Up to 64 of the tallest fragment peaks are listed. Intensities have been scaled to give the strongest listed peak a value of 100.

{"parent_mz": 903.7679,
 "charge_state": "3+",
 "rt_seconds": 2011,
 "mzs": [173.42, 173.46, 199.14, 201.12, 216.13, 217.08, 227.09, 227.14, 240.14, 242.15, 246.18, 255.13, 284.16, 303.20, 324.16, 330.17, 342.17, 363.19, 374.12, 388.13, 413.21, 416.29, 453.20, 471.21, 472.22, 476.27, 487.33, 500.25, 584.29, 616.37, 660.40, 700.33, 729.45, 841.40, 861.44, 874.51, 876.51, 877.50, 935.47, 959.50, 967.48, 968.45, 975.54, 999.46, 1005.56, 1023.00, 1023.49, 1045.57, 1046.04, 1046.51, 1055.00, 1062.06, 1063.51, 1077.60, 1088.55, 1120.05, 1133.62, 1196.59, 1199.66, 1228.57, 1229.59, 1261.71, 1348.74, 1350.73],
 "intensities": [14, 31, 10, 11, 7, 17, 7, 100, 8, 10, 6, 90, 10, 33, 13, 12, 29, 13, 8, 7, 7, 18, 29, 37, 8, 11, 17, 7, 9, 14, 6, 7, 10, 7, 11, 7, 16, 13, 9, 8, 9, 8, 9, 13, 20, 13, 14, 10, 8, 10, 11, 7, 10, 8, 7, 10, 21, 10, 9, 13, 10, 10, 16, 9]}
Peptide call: [Delta:H(2)C(2)]-VESELQEM[Oxidation]DEESKQEFLEALGVK, 90%
Mods: an acetaldehyde adduct on the N-terminus and oxidation on M8 | Error: +3.0 ppm | Matched intensity: 65% | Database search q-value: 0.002 | Measured neutral mass: 2708.282 Da
Annotated peaks: internal SK (216.13), internal ES (217.08), a2 (227.14), internal LQ (242.15), y2 (246.18), b2 (255.13), y3 (303.20), b3-H2O (324.16), internal SEL (330.17), b3 (342.17), internal DEE (374.12), y4 (416.29), b4-H2O (453.20), b4 (471.21), y5 (487.33), b5 (584.29), y6 (616.37), y7 (729.45), b7 (841.40), y15++ (861.44), y8 (876.51), y17-CH4SO++ (967.48), y17++ (999.46), y9 (1005.56), y18-NH3++ (1055.00), y18++ (1063.51), y19++ (1120.05), y10 (1133.62), y11 (1261.71), y12 (1348.74)

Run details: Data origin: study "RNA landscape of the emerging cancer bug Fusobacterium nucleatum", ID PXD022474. Sample origin: Fusobacterium nucleatum subsp. nucleatum ATCC 23726. Sample details: strain: ATCC 23726. enzyme=trypsin. Instrument used: Orbitrap Fusion. Fragmentation used: HCD.